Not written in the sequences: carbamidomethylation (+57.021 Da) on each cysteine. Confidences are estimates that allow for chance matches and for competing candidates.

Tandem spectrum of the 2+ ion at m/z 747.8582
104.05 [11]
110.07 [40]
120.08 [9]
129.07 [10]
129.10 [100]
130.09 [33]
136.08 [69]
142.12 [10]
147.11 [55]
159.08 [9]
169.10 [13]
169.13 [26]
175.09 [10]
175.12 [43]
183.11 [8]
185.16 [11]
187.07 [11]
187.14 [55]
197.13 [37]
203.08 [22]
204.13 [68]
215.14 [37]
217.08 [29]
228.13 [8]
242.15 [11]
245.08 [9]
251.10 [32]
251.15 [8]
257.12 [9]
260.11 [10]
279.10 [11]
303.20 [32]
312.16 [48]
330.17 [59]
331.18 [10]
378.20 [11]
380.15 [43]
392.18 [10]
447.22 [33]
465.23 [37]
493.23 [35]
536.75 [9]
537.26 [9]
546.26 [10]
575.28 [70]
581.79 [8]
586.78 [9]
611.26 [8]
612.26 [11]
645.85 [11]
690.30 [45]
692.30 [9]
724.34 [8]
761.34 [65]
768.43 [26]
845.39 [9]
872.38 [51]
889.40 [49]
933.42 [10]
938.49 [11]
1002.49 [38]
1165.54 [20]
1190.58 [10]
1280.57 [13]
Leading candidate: ITDYLQADGAGNEK
Conf.: high, 99%
Alternative assignments: none in contention
PTMs: none | Elemental formula: C63H99N17O25 | Bond coverage: 9 of 13 | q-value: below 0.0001 | Protein: Helicase ATP-binding domain-containing protein (PANT1444_LOCUS15776, A0A7S0HQI1) | Species: Phaeocystis antarctica
Labelled peaks: 129.07 [int(GA)] | 129.10 [y1-H2O] | 130.09 [y1-NH3] | 136.08 [imm(Y)] | 147.11 [y1] | 159.08 [int(AD-CO)] | 187.07 [int(AD)] | 187.14 [a2] | 197.13 [b2-H2O] | 215.14 [b2] | 217.08 [int(TD)] | 242.15 [int(LQ)] | 251.10 [int(DY-CO)] | 279.10 [int(DY)] | 312.16 [b3-H2O] | 330.17 [b3] | 380.15 [int(TDY)] | 392.18 [int(DYL)] | 447.22 [y4] | 465.23 [a4] | 493.23 [b4] | 575.28 [y6] | 690.30 [y7] | 761.34 [y8] | 872.38 [y9-NH3] | 889.40 [y9] | 1002.49 [y10] | 1165.54 [y11] | 1280.57 [y12]

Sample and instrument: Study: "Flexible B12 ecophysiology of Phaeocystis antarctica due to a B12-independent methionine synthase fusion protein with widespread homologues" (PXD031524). The specimen is from Phaeocystis antarctica. enzyme=trypsin. Analysis was carried out on Q Exactive.